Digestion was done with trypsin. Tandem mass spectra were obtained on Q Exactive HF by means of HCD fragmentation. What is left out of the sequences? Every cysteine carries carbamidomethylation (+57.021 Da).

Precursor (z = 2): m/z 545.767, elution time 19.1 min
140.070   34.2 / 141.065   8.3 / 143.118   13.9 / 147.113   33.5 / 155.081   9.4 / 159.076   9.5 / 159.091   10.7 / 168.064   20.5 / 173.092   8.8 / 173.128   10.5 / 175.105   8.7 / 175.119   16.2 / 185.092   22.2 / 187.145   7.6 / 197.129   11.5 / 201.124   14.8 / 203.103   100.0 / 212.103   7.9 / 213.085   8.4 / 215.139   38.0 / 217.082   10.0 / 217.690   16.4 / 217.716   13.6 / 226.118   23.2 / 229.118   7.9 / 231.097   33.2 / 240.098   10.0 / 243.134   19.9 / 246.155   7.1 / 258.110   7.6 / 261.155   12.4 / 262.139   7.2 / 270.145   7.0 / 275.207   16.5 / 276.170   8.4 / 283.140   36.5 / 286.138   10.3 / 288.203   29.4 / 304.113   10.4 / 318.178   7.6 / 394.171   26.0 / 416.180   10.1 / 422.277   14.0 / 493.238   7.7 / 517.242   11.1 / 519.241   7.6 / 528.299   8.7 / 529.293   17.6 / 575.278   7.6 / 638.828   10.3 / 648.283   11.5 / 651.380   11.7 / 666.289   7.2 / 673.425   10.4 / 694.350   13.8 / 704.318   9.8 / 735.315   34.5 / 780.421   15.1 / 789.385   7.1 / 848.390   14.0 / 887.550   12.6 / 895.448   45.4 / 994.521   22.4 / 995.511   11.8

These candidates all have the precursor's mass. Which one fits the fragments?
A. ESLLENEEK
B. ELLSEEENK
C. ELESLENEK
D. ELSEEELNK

(B)
Ion types: b and y; matched: 4 for A, 6 for B, 4 for C and 4 for D.

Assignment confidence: 99%
Explained peaks:
m/z 147.113: y1
m/z 261.155: y2
m/z 519.241: y4
m/z 648.283: y5
m/z 735.315: y6
m/z 243.134: b2
m/z 215.139: a2
Apparently also in the isolation window: TEQGPQVDETQFKK (3+, m/z 545.61): b2 231.097, y2 275.207, b4 416.180, y3 422.277, y5 651.380, y6 780.421, y7 895.448, y8 994.521